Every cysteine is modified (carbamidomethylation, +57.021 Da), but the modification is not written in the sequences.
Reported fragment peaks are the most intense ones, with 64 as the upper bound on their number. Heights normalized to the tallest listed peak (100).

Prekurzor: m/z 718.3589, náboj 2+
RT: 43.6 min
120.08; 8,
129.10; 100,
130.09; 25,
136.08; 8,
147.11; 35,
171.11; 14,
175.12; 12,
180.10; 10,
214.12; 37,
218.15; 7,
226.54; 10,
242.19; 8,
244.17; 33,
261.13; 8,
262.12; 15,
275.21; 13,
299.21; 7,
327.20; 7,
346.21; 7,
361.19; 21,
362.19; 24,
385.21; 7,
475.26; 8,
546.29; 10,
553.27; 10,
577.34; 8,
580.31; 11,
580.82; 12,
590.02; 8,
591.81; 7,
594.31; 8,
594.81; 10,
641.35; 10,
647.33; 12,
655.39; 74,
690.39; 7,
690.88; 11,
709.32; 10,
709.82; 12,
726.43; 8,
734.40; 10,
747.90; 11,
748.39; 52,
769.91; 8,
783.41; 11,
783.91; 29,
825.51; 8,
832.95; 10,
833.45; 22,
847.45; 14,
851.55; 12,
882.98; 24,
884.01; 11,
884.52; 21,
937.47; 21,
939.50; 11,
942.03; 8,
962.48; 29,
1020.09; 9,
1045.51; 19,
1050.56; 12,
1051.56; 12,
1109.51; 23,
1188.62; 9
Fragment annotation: 129.10 (y(1)-18), 130.09 (y(1)-17), 147.11 (y(1)), 214.12 (b(3)), 218.15 (y(2)), 299.21 (a(4)), 327.20 (b(4)), 346.21 (y(3)), 546.29 (y(5)), 647.33 (y(6)), 748.39 (y(7)), 847.45 (y(8)), 962.48 (y(9)), 1045.51 (y(10)-64), 1109.51 (y(10))
Possible peptides: {"GGVIM[Oxidation]DVTTAEQAK": "confident, 99%"}
Modifications: oxidation on M5
Theoretical neutral mass: 1434.7024 Da
Precursor mass error: +0.6 ppm
Explained intensity: 37%
Cleavages seen: 10 of 13
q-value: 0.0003
From protein: Pyridoxal 5'-phosphate synthase subunit PdxS (pdxS, H9UEX8)
Location: 18-31
Observed mass: 1434.703 Da
Residues the ladder does not order: G1-V3, A10-E11

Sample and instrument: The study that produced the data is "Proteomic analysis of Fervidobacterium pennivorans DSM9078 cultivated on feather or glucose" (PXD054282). Sample species: Fervidobacterium pennivorans DSM 9078. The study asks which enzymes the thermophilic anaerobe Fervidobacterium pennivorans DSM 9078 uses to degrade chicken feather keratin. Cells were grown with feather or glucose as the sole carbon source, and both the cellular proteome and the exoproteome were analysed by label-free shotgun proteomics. Recorded for this sample: strain: DSM 9078; genome: CP003260. Proteolysis was carried out with trypsin. MS instrument: Orbitrap Exploris 480.